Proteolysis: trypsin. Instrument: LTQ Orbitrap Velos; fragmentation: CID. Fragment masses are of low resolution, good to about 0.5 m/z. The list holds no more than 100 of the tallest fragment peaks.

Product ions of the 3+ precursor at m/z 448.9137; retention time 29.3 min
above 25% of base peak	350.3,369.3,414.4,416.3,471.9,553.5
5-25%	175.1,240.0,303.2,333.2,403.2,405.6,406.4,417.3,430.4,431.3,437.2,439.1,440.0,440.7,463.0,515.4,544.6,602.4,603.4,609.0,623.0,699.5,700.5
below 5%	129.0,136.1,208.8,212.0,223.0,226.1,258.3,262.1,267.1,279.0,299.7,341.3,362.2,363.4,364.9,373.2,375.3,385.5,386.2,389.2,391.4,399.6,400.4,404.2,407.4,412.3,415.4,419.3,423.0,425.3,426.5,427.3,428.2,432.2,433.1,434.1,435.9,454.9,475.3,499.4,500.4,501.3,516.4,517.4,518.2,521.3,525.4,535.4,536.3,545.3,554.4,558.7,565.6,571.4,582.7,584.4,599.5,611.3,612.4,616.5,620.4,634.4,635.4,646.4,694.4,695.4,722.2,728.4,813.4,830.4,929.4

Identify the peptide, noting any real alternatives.
(pyro)-QQYDKPSVLKR
Assignment confidence: almost certain

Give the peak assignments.
553.5 (y9 2+), 414.4 (y7 2+), 471.9 (y8 2+), 369.3 (y9 3+), 350.3 (y6 2+), 416.3 (y3), 699.5 (y6), 544.6 (y9-H2O 2+), 240.0 (b2), 303.2 (y2), 602.4 (y5), 700.5 (y6 M+1), 175.1 (y1), 515.4 (y4), 403.2 (b3), 518.2 (b4), 136.1 (imm(Y)), 830.4 (b7), 929.4 (b8), 646.4 (b5), 516.4 (y4 M+1)

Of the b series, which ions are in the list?
b2, b3, b4, b5, b7 and b8.